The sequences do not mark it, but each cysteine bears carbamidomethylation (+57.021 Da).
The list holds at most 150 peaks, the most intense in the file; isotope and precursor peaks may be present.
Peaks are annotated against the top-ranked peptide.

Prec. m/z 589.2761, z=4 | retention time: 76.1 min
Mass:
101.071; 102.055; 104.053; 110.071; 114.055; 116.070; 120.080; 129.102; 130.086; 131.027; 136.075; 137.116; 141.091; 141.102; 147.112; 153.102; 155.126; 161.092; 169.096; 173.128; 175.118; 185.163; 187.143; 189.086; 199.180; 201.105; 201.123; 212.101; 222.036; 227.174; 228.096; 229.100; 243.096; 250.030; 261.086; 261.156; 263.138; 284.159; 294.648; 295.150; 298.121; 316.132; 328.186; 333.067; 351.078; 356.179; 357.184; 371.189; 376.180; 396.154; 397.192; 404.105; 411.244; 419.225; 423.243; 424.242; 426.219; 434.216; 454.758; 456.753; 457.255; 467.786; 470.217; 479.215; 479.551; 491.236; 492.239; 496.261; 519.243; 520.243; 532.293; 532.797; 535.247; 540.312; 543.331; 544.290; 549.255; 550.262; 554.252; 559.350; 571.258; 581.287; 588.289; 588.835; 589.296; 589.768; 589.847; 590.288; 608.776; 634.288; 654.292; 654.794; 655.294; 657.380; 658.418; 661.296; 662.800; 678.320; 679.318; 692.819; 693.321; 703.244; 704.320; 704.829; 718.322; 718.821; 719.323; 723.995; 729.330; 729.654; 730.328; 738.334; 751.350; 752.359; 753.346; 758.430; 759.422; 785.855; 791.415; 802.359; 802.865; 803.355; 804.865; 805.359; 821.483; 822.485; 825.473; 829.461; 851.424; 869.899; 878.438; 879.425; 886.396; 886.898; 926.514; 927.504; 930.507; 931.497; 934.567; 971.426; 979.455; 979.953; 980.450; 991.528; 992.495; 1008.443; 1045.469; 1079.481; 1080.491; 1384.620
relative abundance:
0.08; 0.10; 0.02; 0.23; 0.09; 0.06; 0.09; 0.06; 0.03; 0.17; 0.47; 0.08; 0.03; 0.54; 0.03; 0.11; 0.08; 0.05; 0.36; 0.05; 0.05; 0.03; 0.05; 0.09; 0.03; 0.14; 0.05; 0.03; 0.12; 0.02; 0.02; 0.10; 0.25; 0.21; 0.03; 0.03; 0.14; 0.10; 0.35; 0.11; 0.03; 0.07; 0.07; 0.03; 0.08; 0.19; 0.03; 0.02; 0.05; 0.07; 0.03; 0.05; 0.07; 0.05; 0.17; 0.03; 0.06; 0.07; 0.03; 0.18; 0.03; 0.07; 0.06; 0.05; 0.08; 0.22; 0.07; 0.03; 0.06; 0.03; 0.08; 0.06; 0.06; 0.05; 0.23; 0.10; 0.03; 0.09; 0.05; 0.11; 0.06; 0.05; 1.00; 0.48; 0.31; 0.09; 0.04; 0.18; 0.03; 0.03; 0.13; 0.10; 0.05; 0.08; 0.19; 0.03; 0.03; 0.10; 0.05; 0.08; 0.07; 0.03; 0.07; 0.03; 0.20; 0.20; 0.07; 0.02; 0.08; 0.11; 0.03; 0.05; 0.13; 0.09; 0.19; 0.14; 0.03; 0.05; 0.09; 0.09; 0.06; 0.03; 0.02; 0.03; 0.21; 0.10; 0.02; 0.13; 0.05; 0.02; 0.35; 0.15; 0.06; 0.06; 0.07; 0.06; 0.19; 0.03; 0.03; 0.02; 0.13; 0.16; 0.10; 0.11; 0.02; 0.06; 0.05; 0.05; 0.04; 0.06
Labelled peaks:
175.118: y1
434.216: y4
491.236: y5
294.648: y6^2
751.350: y7
376.180: y7^2
1008.443: y9
1079.481: y10
608.776: y11^2
1384.620: y13
692.819: y13^2
804.865: y15^2
886.396: y16^2
979.455: y18^2
729.330: y20^3
169.096: b2
397.192: b4
738.334: b14^2
802.359: b15^2
535.247: b15^3
571.258: y6-NH3
141.102: a2
212.101: internal PGG
298.121: internal PMS-H2O
316.132: internal PMS
634.288: internal PAHAEQ
101.071: imm Q
102.055: imm E
104.053: imm M
110.071: imm H
136.075: imm Y
295.150: y6^2 13C
492.239: y5 13C
693.321: y13^2 13C
752.359: y7 13C
802.865: b15^2 13C
886.898: y16^2 13C
979.953: y18^2 13C
980.450: y18^2 13C2
1080.491: y10 13C
Possible peptides: {"PAPMSVYSHPAHAEQYPGGMAR": "near certain"}
Theoretical neutral mass: 2353.0732 Da | Explained intensity: 30% | Bond coverage: 14 of 21 | Source protein: Forkhead box protein C1 (FOXC1, Q12948) | Location: 41-62 | Order not fixed by the main ion series: P1-A2, P3-M4, S5-V6, S8-H9, P10-A11, G19-A21

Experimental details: Organism of origin: Homo sapiens. Recorded for this sample: material: cultured cells; method: SILAC triplex (light, medium, heavy), Q Exactive HCD DDA; mixed cell types: embryonic stem cells, embryonic stem cell-derived MSC, bone marrow-derived MSC; extract: nuclear protein fraction; fraction: 10. Fragmentation = HCD.